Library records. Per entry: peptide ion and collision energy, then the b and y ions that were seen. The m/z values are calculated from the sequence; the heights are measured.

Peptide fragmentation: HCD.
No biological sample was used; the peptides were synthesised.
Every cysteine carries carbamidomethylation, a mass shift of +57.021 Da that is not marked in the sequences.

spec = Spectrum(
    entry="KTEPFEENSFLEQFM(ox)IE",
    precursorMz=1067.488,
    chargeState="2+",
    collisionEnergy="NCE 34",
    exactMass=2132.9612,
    msms=[
    (1451.669, 120, "b12"),
    (1322.626, 260, "b11"),
    (1209.542, 370, "b10"),
    (1062.474, 170, "b9"),
    (975.442, 150, "b8"),
    (937.419, 50, "b15^2+"),
    (925.434, 30, "y7"),
    (863.902, 310, "b14^2+"),
    (861.399, 230, "b7"),
    (812.349, 50, "y6"),
    (790.367, 190, "b13^2+"),
    (732.356, 270, "b6"),
    (726.338, 290, "b12^2+"),
    (683.307, 80, "y5"),
    (661.817, 240, "b11^2+"),
    (605.275, 100, "b10^2+"),
    (603.314, 170, "b5"),
    (555.248, 300, "y4"),
    (531.741, 60, "b9^2+"),
    (488.225, 50, "b8^2+"),
    (456.245, 20, "b4"),
    (408.180, 999, "y3"),
    (359.193, 569, "b3"),
    (230.150, 110, "b2"),
    (148.060, 170, "y1")
]
)

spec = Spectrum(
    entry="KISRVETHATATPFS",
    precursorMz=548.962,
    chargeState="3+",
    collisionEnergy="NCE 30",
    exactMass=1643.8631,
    msms=[
    (951.537, 20, "b8"),
    (770.418, 220, "b14^2+"),
    (696.883, 90, "b13^2+"),
    (648.357, 999, "b12^2+"),
    (597.833, 290, "b11^2+"),
    (562.315, 160, "b10^2+"),
    (511.791, 140, "b9^2+"),
    (476.272, 60, "b8^2+"),
    (350.171, 200, "y3"),
    (253.118, 60, "y2"),
    (106.050, 260, "y1")
]
)

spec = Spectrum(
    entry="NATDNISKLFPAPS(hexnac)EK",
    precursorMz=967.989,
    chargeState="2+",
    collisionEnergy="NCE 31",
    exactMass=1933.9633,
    msms=[
    (1306.689, 50, "y10"),
    (1272.658, 460, "b12"),
    (1201.621, 50, "b11"),
    (1104.568, 999, "b10"),
    (978.478, 110, "y7"),
    (957.500, 629, "b9"),
    (844.416, 150, "b8"),
    (831.409, 180, "y6"),
    (716.321, 130, "b7"),
    (663.320, 70, "y4"),
    (629.289, 519, "b6"),
    (516.205, 230, "b5"),
    (402.162, 130, "b4"),
    (287.135, 40, "b3"),
    (276.155, 60, "y2"),
    (147.113, 60, "y1")
]
)

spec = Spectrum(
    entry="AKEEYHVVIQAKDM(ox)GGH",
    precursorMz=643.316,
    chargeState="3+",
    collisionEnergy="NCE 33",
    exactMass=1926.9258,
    msms=[
    (1268.663, 60, "b11"),
    (1197.626, 80, "b10"),
    (1170.594, 140, "y11"),
    (1071.525, 380, "y10"),
    (1069.568, 220, "b9"),
    (972.457, 420, "y9"),
    (956.484, 300, "b8"),
    (928.952, 20, "y16^2+"),
    (886.935, 30, "b16^2+"),
    (864.904, 450, "y15^2+"),
    (859.373, 240, "y8"),
    (858.425, 140, "b15^2+"),
    (857.415, 420, "b7"),
    (800.383, 130, "y14^2+"),
    (758.347, 729, "b6"),
    (756.396, 70, "b13^2+"),
    (735.862, 160, "y13^2+"),
    (731.314, 529, "y7"),
    (660.277, 340, "y6"),
    (654.330, 280, "y12^2+"),
    (634.835, 30, "b11^2+"),
    (621.288, 120, "b5"),
    (599.317, 90, "b10^2+"),
    (585.800, 120, "y11^2+"),
    (536.266, 150, "y10^2+"),
    (535.287, 130, "b9^2+"),
    (532.182, 380, "y5"),
    (486.732, 190, "y9^2+"),
    (478.745, 420, "b8^2+"),
    (458.225, 80, "b4"),
    (429.211, 589, "b7^2+"),
    (417.155, 310, "y4"),
    (379.677, 779, "b6^2+"),
    (330.642, 90, "y6^2+"),
    (329.182, 250, "b3"),
    (270.120, 200, "y3"),
    (213.098, 160, "y2"),
    (200.139, 619, "b2"),
    (156.077, 999, "y1")
]
)

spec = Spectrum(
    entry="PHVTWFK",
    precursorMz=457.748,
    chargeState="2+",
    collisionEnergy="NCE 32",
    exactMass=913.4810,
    msms=[
    (817.436, 260, "y6"),
    (768.383, 20, "b6"),
    (680.377, 569, "y5"),
    (621.314, 70, "b5"),
    (581.308, 370, "y4"),
    (480.261, 160, "y3"),
    (435.235, 60, "b4"),
    (409.221, 999, "y6^2+"),
    (334.187, 90, "b3"),
    (294.181, 350, "y2"),
    (235.119, 969, "b2"),
    (147.113, 320, "y1")
]
)

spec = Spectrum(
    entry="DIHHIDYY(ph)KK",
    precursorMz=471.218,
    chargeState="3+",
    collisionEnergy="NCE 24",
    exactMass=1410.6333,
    msms=[
    (1137.440, 10, "b8"),
    (1046.471, 20, "y7"),
    (909.412, 60, "y6"),
    (894.410, 10, "b7"),
    (796.328, 150, "y5"),
    (731.347, 90, "b6"),
    (681.301, 140, "y4"),
    (648.810, 20, "y9^2+"),
    (616.320, 30, "b5"),
    (592.268, 999, "y8^2+"),
    (569.224, 10, "b8^2+"),
    (523.739, 310, "y7^2+"),
    (518.237, 70, "y3"),
    (503.236, 190, "b4"),
    (455.210, 100, "y6^2+"),
    (447.709, 20, "b7^2+"),
    (398.667, 50, "y5^2+"),
    (366.177, 240, "b3"),
    (341.154, 180, "y4^2+"),
    (308.664, 20, "b5^2+"),
    (275.208, 20, "y2"),
    (252.122, 20, "b4^2+"),
    (229.118, 60, "b2"),
    (147.113, 30, "y1")
]
)

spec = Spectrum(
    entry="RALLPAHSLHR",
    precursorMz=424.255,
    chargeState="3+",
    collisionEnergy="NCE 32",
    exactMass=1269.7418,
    msms=[
    (959.578, 20, "b9"),
    (817.443, 110, "y7"),
    (720.390, 150, "y6"),
    (649.353, 320, "y5"),
    (622.404, 909, "b6"),
    (557.828, 20, "y10^2+"),
    (551.366, 50, "b5"),
    (548.822, 30, "b10^2+"),
    (512.294, 999, "y4"),
    (454.314, 829, "b4"),
    (425.262, 200, "y3"),
    (423.751, 130, "b8^2+"),
    (409.225, 100, "y7^2+"),
    (380.235, 100, "b7^2+"),
    (360.699, 20, "y6^2+"),
    (341.230, 210, "b3"),
    (325.180, 330, "y5^2+"),
    (312.178, 120, "y2"),
    (276.187, 20, "b5^2+"),
    (175.119, 460, "y1")
]
)

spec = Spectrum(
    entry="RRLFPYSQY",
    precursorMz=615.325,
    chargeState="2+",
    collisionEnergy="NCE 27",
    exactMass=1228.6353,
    msms=[
    (1073.542, 70, "y8"),
    (920.510, 40, "b7"),
    (833.478, 70, "b6"),
    (804.356, 130, "y6"),
    (657.288, 400, "y5"),
    (573.362, 200, "b4"),
    (524.788, 999, "b8^2+"),
    (460.759, 280, "b7^2+"),
    (426.294, 100, "b3"),
    (417.243, 200, "b6^2+"),
    (397.172, 130, "y3"),
    (313.210, 80, "b2"),
    (310.140, 80, "y2"),
    (182.081, 170, "y1")
]
)

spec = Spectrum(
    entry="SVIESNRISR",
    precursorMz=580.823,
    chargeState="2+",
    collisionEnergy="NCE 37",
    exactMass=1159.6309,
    msms=[
    (986.527, 210, "b9"),
    (974.538, 160, "y8"),
    (861.454, 150, "y7"),
    (786.410, 190, "b7"),
    (732.411, 90, "y6"),
    (537.307, 120, "y9^2+"),
    (531.336, 40, "y4"),
    (487.773, 350, "y8^2+"),
    (431.230, 60, "y7^2+"),
    (429.234, 30, "b4"),
    (375.235, 220, "y3"),
    (366.709, 859, "y6^2+"),
    (323.193, 50, "y5^2+"),
    (300.192, 160, "b3"),
    (262.151, 210, "y2"),
    (187.108, 999, "b2"),
    (175.119, 719, "y1")
]
)

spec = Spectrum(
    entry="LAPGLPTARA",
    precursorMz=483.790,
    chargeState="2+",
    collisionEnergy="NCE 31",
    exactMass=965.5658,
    msms=[
    (853.489, 10, "y9"),
    (782.452, 280, "y8"),
    (685.399, 310, "y7"),
    (628.378, 100, "y6"),
    (515.294, 999, "y5"),
    (427.248, 20, "y9^2+"),
    (418.241, 40, "y4"),
    (391.730, 420, "y8^2+"),
    (339.203, 20, "b4"),
    (317.193, 20, "y3"),
    (314.692, 30, "y6^2+"),
    (258.150, 80, "y5^2+"),
    (185.128, 50, "b2")
]
)

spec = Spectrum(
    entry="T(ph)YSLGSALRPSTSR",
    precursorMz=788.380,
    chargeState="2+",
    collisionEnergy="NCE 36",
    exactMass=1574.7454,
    msms=[
    (1231.675, 10, "y12"),
    (1144.643, 10, "y11"),
    (1031.559, 30, "y10"),
    (974.538, 10, "y9"),
    (887.506, 10, "y8"),
    (703.385, 50, "y6"),
    (697.873, 999, "y13^2+"),
    (616.341, 80, "y12^2+"),
    (572.825, 40, "y11^2+"),
    (547.283, 240, "y5"),
    (516.283, 40, "y10^2+"),
    (487.773, 20, "y9^2+"),
    (444.257, 20, "y8^2+"),
    (408.738, 10, "y7^2+"),
    (363.199, 10, "y3"),
    (262.151, 10, "y2"),
    (175.119, 150, "y1")
]
)

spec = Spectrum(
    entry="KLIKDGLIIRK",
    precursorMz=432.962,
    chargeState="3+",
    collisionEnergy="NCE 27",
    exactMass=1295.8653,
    msms=[
    (942.609, 90, "y8"),
    (814.515, 220, "y7"),
    (768.498, 80, "b7"),
    (699.488, 130, "y6"),
    (655.414, 20, "b6"),
    (642.466, 40, "y5"),
    (598.392, 30, "b5"),
    (584.892, 999, "y10^2+"),
    (575.887, 90, "b10^2+"),
    (529.382, 470, "y4"),
    (528.350, 619, "y9^2+"),
    (483.365, 20, "b4"),
    (471.808, 340, "y8^2+"),
    (441.295, 30, "b8^2+"),
    (416.298, 450, "y3"),
    (407.761, 70, "y7^2+"),
    (384.753, 20, "b7^2+"),
    (355.270, 70, "b3"),
    (350.247, 120, "y6^2+"),
    (321.737, 30, "y5^2+"),
    (303.214, 40, "y2"),
    (299.700, 20, "b5^2+"),
    (265.195, 100, "y4^2+"),
    (242.186, 70, "b2"),
    (208.653, 20, "y3^2+"),
    (147.113, 20, "y1")
]
)